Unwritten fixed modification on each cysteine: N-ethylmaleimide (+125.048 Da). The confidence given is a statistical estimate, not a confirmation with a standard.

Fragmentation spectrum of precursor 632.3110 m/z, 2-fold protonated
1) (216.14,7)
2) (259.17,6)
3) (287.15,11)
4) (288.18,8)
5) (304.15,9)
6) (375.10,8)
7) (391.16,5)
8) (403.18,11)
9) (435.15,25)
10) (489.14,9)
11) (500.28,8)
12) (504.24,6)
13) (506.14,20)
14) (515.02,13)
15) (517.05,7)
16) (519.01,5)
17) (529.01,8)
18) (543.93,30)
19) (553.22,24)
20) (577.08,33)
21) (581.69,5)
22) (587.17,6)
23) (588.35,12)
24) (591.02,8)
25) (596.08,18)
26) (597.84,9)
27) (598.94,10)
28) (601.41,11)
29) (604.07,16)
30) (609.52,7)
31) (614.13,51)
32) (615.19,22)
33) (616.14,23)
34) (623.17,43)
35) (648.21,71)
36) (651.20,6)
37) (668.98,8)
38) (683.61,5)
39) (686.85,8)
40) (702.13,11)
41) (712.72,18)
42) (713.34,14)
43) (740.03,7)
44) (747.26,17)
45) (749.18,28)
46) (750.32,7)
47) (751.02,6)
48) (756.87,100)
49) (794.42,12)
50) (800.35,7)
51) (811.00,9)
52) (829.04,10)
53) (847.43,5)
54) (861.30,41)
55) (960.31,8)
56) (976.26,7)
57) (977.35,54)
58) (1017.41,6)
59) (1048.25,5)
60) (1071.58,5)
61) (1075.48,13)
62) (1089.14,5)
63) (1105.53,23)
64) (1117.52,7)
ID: SAGACTAAAFLR
Probability: 99%
Formula: C54H86N16O17S | Theoretical neutral mass: 1262.6078 Da | Source protein: Cytosol aminopeptidase (Lap3, Q9CPY7) | Protein's organism: Mus musculus | Order not fixed by the main ion series: S1-A2, L11-R12
Fragment ions:
ion	m/z
y3	435.15
y4	506.14
y5	577.08
y6	648.21
y7	749.18
y7++	375.10
y8	977.35
y9	1048.25
y10	1105.53
y10++	553.22
b5	515.02
b6	616.14
b10	976.26
y8-NH3	960.31
y4-NH3 or y8++	489.14
precursor-H2O++	623.17
y7 M+1	750.32

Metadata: Protein cleavage by trypsin. Peptides were fragmented with CID and the spectra were recorded on Orbitrap Fusion Lumos. Fragment tolerance: 0.5 m/z.